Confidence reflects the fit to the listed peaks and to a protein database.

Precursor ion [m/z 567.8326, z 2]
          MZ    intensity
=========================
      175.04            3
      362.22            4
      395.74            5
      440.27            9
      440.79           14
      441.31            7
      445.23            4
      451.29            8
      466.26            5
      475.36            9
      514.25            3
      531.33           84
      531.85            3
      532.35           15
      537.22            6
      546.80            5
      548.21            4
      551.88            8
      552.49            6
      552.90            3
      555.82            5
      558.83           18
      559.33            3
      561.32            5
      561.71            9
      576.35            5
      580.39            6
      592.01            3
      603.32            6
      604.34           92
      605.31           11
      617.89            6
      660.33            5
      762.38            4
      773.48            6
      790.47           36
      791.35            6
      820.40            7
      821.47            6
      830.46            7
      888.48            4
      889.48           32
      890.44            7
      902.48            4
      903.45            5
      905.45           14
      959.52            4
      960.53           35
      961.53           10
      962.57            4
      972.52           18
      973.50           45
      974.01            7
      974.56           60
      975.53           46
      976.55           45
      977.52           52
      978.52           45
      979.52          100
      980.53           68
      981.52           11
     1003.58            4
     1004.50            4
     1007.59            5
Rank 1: [TMTpro]-GLEWLGR
Reliability: medium, 80%
Runners-up: something unlisted, very low, 20%
Measured neutral mass: 1133.651 Da
Annotated peaks: y1 at 175.04, b1 at 362.22, b2 at 475.36, y4-NH3 at 514.25, y4 at 531.33, precursor-H2O^2 at 558.83, a3 at 576.35, b3 at 604.34, b3+i at 605.31, y5 at 660.33, y6 at 773.48, b4 at 790.47, b4+i at 791.35, b5 at 903.45, b6 at 960.53, b6+i at 961.53

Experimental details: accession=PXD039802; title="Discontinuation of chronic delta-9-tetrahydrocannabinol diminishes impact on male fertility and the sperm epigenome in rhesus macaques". Species sampled: Macaca mulatta. Recorded for this sample: run type: fraction series; material: seminal fluid; mixed conditions: pre-THC, moderate THC, heavy THC and post-discontinuation samples plus pooled reference. Proteins were subjected to digestion with trypsin. Measurements were performed with Orbitrap Fusion as the instrument. Expect fragment mass errors of up to 0.5 m/z.